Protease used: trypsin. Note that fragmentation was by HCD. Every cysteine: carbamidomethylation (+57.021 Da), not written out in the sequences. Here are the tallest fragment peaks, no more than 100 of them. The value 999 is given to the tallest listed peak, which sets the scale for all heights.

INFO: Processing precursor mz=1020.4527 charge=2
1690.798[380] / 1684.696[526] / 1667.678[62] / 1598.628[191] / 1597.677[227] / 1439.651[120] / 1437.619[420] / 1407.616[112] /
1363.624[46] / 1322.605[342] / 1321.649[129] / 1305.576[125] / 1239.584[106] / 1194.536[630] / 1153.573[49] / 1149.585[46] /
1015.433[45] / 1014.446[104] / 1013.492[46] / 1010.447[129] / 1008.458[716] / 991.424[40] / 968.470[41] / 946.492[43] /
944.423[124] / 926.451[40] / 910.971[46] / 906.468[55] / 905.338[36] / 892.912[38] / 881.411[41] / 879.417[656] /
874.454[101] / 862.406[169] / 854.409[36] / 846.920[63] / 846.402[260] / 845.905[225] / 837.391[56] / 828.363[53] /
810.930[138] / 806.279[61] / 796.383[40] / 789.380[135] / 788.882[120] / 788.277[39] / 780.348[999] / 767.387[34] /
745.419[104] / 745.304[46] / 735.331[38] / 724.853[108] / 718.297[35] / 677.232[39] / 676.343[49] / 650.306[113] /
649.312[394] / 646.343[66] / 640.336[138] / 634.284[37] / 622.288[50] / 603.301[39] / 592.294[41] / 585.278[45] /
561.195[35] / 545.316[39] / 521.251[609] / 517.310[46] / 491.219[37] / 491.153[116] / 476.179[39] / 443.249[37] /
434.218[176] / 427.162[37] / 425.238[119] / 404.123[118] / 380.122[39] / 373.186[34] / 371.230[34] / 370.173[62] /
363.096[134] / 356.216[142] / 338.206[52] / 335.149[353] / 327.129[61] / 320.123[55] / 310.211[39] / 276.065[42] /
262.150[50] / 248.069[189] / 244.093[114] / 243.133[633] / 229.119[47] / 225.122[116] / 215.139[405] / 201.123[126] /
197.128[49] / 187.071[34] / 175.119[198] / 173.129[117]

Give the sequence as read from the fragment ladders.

For the precursor at m/z 1020.4527 in charge state 2+, the neutral mass is 2038.891 Da.

y ions: C-terminus first, starting mass water plus a proton (19.018):
y1 175.119: +156.101 = R
y2 335.149: +160.030 = C(+57.02)
y3 434.218: +99.069 = V
y4 521.251: +87.033 = S
y5 649.312: +128.061 = Q
y6 780.348: +131.036 = M
y7 879.417: +99.069 = V
y8 1008.458: +129.041 = E
y9 1194.536: +186.078 = W
y10 1322.605: +128.069 = Q
y11 1437.619: +115.014 = D
y13 1684.696: +247.077 = possibly C(+57.02) + S
The whole peptide (MH+) lies 355.20 above the last y ion, matching a gap (residues unknown)

Starting from a proton (1.007), the b series reads from the N-terminus:
b2 243.133: +242.126 = possibly E + L/I, or K + N
b3 356.216: +113.083 = L/I
b4 443.249: +87.033 = S
b6 718.297: +275.048 = possibly C(+57.02) + D

Between the cleavages of b 443.249 and y 1437.619, by the precursor mass: 160.04 = C(+57.02)

From these steps alone: <gap 242.126>LSCDQWEVMQSVCR. L stands for leucine or isoleucine, which have the same mass.

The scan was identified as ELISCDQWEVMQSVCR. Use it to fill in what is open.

Gap 242.126 -> EL (242.127)
The peptide's calculated mass is 2038.891 Da.

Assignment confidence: 0.99
Fragment ions:
175.119  y1
335.149  y2
434.218  y3
521.251  y4
649.312  y5
780.348  y6
879.417  y7
1008.458  y8
1194.536  y9
1322.605  y10
1437.619  y11
1684.696  y13
243.133  b2
356.216  b3
443.249  b4
718.297  b6
991.424  y8-NH3
1305.576  y10-NH3
1667.678  y13-NH3
225.122  b2-H2O
338.206  b3-H2O
425.238  b4-H2O
585.278  b5-H2O
828.363  b7-H2O
1014.446  b8-H2O
215.139  a2
173.129  int. IS-CO
201.123  int. IS
229.119  int. EV
244.093  int. DQ
248.069  int. SC
276.065  int. CD
363.096  int. SCD
404.123  int. CDQ
476.179  int. ISCD
491.153  int. SCDQ